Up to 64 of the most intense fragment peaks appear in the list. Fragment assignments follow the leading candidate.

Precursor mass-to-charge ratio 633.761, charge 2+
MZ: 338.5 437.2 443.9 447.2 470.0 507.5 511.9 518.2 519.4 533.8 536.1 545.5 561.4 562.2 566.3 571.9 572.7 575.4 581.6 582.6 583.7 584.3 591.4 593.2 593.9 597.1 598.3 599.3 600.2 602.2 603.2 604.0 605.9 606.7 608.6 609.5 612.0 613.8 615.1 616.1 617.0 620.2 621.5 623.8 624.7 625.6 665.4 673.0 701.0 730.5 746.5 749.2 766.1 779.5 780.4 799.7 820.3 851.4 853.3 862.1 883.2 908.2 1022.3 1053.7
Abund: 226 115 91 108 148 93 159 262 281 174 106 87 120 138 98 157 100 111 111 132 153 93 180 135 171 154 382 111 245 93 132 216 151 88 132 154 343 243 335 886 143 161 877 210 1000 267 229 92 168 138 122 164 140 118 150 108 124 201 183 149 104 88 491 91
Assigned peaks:
447.2 → y5
511.9 → y12(2+)
518.2 → y6
602.2 → b7
624.7 → precursor-H2O(2+)
665.4 → y7
749.2 → b8
820.3 → b9
851.4 → y9
1022.3 → y12
Peptide candidates:
1) DEGGGGEFAGGDAK	90%
Calculated mass: 1265.5160 Da
Bond coverage: 5 of 13
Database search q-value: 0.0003
Measured neutral mass: 1265.507 Da

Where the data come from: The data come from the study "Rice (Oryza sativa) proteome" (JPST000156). This one is from Oryza sativa. The sample: material: undifferentiated cultured cells; extract: tryptic digest; fraction: IEF fraction 1. Proteins were subjected to digestion with trypsin. The mass spectrometer was LTQ Orbitrap. Fragment tolerance: 0.5 m/z.